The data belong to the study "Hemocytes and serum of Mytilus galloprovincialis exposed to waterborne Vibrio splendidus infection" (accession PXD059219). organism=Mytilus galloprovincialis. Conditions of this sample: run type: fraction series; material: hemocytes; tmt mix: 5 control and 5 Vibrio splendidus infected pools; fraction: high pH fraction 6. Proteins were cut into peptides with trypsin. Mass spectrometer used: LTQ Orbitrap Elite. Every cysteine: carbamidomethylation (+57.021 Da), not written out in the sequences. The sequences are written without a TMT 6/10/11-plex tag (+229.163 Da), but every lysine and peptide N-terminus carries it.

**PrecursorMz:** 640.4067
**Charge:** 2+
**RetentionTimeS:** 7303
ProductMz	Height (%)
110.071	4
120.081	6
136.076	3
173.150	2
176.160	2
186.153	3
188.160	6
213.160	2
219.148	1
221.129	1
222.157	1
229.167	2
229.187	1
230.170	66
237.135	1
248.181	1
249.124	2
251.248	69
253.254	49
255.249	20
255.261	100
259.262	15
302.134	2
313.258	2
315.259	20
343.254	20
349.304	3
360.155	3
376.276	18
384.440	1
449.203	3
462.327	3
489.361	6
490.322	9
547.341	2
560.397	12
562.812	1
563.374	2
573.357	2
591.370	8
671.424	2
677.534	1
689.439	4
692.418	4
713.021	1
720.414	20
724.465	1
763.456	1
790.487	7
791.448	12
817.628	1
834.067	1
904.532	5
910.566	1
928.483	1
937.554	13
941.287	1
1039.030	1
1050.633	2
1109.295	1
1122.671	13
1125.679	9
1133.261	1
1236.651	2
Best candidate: IFTEAIK
Probability correct: 0.98
Formula: C55[13C]8H104N10[15N]2O15 | Theoretical neutral mass: 1278.7953 Da | Mass error: +2.8 ppm | Explained intensity: 42% | Stretches of unproven order: none
Ion assignments: 120.081 (imm. F), 230.170 (intact tag), 302.134 (int. TEA), 315.259 (a1), 343.254 (b1), 376.276 (y1), 449.203 (int. FTEA), 462.327 (a2), 489.361 (y2), 490.322 (b2), 560.397 (y3), 563.374 (a3), 573.357 (b3-H2O), 591.370 (b3), 671.424 (y4-H2O), 689.439 (y4), 692.418 (a4), 720.414 (b4), 763.456 (a5), 790.487 (y5), 791.448 (b5), 904.532 (b6), 937.554 (y6)